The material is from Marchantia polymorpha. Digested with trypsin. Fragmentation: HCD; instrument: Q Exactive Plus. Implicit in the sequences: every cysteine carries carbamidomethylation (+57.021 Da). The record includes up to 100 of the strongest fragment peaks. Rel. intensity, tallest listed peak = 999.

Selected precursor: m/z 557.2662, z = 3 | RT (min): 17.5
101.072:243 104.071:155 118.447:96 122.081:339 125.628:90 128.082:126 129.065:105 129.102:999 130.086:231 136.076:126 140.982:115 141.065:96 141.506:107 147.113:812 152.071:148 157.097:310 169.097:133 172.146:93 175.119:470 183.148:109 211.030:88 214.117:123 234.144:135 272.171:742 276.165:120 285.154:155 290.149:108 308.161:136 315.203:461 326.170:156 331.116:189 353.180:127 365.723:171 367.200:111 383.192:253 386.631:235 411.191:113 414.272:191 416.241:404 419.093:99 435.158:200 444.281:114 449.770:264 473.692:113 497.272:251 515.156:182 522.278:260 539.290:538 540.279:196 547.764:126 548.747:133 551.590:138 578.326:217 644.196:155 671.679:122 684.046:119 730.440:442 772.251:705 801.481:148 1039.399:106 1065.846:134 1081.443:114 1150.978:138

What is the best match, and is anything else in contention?
M[Oxidation]DHDEQPASTKVPAK - 0.99

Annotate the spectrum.
101.072 (Q immonium), 129.102 (y1-H2O), 130.086 (y1-NH3), 147.113 (y1), 315.203 (y3), 365.723 (y7++), 386.631 (b6++), 414.272 (y4), 435.158 (b7++), 449.770 (y9++), 515.156 (b4), 551.590 (p-NH3+++), 578.326 (y11++), 644.196 (b5), 730.440 (y7), 772.251 (b6), 801.481 (y8)

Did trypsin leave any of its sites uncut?
1 (after K11).

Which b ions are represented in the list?
b4, b5, b6 and b7.